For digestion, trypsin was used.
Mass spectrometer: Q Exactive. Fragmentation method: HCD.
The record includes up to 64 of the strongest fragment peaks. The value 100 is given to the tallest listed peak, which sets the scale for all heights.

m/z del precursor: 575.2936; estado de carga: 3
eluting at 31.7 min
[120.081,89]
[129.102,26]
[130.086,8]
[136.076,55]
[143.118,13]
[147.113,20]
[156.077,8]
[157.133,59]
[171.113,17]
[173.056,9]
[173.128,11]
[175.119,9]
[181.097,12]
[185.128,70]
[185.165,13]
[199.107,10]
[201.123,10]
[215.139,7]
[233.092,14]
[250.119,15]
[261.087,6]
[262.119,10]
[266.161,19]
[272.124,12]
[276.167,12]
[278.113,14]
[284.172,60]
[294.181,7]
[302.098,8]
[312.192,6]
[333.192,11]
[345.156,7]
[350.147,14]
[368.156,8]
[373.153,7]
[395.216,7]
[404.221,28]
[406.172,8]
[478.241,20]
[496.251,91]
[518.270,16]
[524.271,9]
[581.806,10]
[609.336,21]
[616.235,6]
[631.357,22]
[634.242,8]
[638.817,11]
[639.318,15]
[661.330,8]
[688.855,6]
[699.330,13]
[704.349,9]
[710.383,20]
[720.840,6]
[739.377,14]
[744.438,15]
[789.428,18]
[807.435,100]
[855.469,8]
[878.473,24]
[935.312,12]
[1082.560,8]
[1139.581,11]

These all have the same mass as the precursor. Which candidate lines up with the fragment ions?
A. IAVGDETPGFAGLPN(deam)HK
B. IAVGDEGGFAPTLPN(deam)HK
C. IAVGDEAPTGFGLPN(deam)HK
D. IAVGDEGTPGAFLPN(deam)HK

Option B, IAVGDEGGFAPTLPN(deam)HK. The counts of b and y ions that match are 7 for A, 13 for B, 7 for C and 8 for D.

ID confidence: 99%
Ions assigned:
- y(1), 147.11
- y(2), 284.17
- y(4), 496.25
- y(5), 609.34
- y(6), 710.38
- y(7), 807.44
- y(7)++, 404.22
- y(8), 878.47
- y(10), 1082.56
- y(11), 1139.58
- y(14)++, 720.84
- b(2), 185.13
- b(8), 699.33
- y(1)-H2O, 129.10
- y(1)-NH3, 130.09
- y(2)-H2O, 266.16
- y(4)-H2O, 478.24
- y(7)-H2O, 789.43
- y(7)-H2O++, 395.22
- a(2), 157.13
- internal-AV-CO, 143.12
- internal-AV, 171.11
- internal-GD, 173.06
- internal-PT-H2O, 181.10
- internal-PT, 199.11
- internal-TL, 215.14
- internal-GGF, 262.12
- internal-VGD, 272.12
- internal-PTL-H2O, 294.18
- internal-GDE, 302.10
- internal-PTL, 312.19
- internal-PN(deam)H, 350.15
- internal-PTLPN(deam), 524.27
- internal-PTLPN(deam)H, 661.33
- Imm-F, 120.08